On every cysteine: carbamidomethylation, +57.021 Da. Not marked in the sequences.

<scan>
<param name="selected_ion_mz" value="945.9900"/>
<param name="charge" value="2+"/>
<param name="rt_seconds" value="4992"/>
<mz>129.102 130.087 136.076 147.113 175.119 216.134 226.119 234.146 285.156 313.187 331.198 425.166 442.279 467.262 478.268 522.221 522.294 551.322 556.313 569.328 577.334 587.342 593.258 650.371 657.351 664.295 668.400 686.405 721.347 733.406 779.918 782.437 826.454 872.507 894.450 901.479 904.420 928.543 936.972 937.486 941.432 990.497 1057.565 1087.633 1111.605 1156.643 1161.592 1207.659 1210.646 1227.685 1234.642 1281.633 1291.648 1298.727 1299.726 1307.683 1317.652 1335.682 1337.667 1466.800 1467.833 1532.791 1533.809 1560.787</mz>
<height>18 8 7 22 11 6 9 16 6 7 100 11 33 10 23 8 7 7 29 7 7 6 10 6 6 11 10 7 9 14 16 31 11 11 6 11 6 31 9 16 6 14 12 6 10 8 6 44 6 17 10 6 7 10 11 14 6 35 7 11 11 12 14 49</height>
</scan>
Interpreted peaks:
y1	147.113
y2	234.146
y3	331.198
y5	556.313
y6	657.351
y8	901.479
y10	1156.643
y11	1227.685
y12	1298.727
y14	1466.800
y15^2	782.437
b4	425.166
b5	522.221
b6	593.258
b7	664.295
b10	990.497
b13	1335.682
b15	1560.787
y1-H2O	129.102
y1-NH3	130.087
y2-H2O	216.134
y3-H2O	313.187
y11-NH3	1210.646
b13-H2O	1317.652
a13	1307.683
a15	1532.791
p-H2O^2	936.972
p-NH3^2	937.486
internal-PQ	226.119
y12 isotope	1299.726
Leading candidate: (pyro)-QESPPAAAVRPFTPQPSK
Chance of being right: 99%
Elemental formula: C85H131N23O26 | Theoretical neutral mass: 1889.9636 Da | Explained intensity: 57% | Protein: Apoptosis-stimulating of p53 protein 2 (TP53BP2, Q13625) | Measured neutral mass: 1889.965 Da

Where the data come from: This one is from Homo sapiens. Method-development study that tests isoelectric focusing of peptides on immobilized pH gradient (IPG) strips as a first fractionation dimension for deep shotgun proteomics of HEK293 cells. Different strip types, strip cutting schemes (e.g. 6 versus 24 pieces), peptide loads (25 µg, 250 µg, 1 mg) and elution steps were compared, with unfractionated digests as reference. Sample details: run type: fraction series; strain: HEK293; material: cells; dose: 250 µg peptide; fraction: 05. The protease here was trypsin. The fragments were produced by HCD.